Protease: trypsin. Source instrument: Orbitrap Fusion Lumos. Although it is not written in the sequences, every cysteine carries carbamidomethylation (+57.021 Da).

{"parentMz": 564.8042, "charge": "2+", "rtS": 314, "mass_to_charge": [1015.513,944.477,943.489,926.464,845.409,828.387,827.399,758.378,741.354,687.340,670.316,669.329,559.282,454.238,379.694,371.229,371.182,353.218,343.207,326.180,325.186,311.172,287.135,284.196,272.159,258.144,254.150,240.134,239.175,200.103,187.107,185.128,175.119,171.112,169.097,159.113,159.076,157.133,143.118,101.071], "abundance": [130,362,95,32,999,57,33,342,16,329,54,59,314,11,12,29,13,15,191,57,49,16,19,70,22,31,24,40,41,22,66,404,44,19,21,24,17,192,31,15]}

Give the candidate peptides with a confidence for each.
LAVSAQSEPAR, 99%

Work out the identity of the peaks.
{"101.071": "imm Q", "143.118": "int(AV-28)", "157.133": "a2", "159.076": "int(SA)", "159.113": "int(VS-28)", "169.097": "int(PA)", "171.112": "int(AV)", "175.119": "y1", "185.128": "b2", "187.107": "int(VS)", "200.103": "int(AQ)", "240.134": "int(AVS-18)", "258.144": "int(AVS)", "284.196": "b3", "287.135": "int(SAQ)", "326.180": "y3-17", "343.207": "y3", "353.218": "b4-18", "371.182": "y7-17^2", "371.229": "b4", "379.694": "y7^2", "454.238": "y4-18", "559.282": "y5", "669.329": "y6-18", "670.316": "y6-17", "687.340": "y6", "741.354": "y7-17", "758.378": "y7", "827.399": "y8-18", "828.387": "y8-17", "845.409": "y8", "926.464": "y9-18", "944.477": "y9", "1015.513": "y10"}

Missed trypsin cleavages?
None present.

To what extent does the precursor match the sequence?
The theoretical value, m/z 564.8040, yields a relative error of +0.3 ppm.

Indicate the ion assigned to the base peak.
Peak at m/z 845.409, assigned y8: the last 8 residues (SAQSEPAR), charge 1+.

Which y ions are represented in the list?
y1, y3, y5, y6, y7, y8, y9 and y10.